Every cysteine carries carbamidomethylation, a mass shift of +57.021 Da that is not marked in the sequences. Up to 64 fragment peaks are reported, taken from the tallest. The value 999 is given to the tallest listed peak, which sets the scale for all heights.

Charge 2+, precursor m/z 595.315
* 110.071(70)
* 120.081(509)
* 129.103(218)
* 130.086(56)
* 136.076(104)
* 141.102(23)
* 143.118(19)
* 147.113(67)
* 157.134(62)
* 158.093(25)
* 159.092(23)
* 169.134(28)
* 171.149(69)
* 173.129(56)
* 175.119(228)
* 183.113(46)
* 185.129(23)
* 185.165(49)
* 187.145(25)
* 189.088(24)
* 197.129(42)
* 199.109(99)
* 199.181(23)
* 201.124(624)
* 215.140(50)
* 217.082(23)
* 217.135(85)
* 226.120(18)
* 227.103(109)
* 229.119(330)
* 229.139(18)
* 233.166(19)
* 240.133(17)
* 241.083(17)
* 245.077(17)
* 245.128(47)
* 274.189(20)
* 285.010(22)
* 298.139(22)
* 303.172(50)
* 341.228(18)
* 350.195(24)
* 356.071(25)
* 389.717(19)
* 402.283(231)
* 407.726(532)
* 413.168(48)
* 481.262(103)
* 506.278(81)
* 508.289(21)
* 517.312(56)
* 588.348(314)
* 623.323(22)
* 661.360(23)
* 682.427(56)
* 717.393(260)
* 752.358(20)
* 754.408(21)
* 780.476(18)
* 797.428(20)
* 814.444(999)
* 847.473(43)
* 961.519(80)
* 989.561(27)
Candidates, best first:
#1 DLFPEADKVR (prob. 99%)
Matched intensity: 74%
Bonds covered: 8 of 9
Precursor neutral mass: 1188.615 Da
Residues whose order the peaks leave open: D1-L2
Assigned peaks: 814.44 is y7, 201.12 is a2, 407.73 is y7++, 120.08 is immonium F, 229.12 is b2, 588.35 is y5, 717.39 is y6, 402.28 is y3, 175.12 is y1, 227.10 is PE internal, 481.26 is y8++, 199.11 is PE-CO internal, 217.14 is FP-CO internal, 961.52 is y8, 517.31 is y4, 413.17 is PEAD internal, 245.13 is FP internal, 158.09 is y1-NH3, 350.20 is y6-H2O++, 298.14 is PEA internal, 274.19 is y2

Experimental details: Organism: Homo sapiens. The peptide ions were fragmented by HCD.